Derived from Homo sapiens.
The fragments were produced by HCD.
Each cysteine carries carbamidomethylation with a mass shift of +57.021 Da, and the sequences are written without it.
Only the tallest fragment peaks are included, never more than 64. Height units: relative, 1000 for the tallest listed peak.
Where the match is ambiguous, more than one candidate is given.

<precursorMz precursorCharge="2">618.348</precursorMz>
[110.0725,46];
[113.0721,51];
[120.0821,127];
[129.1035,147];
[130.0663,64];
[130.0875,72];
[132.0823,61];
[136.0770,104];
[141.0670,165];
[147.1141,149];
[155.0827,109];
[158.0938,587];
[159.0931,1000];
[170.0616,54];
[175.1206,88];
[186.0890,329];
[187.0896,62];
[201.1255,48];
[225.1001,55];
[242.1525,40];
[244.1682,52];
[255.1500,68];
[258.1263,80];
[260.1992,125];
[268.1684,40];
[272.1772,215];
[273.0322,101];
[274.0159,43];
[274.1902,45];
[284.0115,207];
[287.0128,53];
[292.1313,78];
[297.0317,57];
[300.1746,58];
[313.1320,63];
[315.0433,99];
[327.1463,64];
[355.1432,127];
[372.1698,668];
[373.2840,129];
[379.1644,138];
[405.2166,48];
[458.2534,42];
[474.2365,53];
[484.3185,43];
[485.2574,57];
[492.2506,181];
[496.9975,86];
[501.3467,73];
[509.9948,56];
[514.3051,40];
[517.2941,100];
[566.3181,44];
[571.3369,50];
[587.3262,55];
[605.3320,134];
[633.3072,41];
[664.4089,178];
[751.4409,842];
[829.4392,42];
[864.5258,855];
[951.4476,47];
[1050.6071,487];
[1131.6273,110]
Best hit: NAWLSYQLLK
Estimated probability: 0.99
Next best: none found
PTMs: none | Order taken from the database: N1-A2
Labelled peaks: 147.1141 (y1); 260.1992 (y2); 373.2840 (y3); 501.3467 (y4); 664.4089 (y5); 751.4409 (y6); 864.5258 (y7); 1050.6071 (y8); 186.0890 (b2); 372.1698 (b3); 485.2574 (b4); 129.1035 (y1-H2O); 130.0875 (y1-NH3); 484.3185 (y4-NH3); 517.2941 (y8-NH3^2+); 355.1432 (b3-NH3); 158.0938 (a2); 201.1255 (int(LS)); 242.1525 (int(QL)); 258.1263 (int(AW)); 272.1772 (int(WL-CO)); 292.1313 (int(YQ)); 300.1746 (int(WL)); 379.1644 (int(SYQ)); 405.2166 (int(YQL)); 492.2506 (int(LSYQ)); 136.0770 (imm(Y)); 159.0931 (imm(W))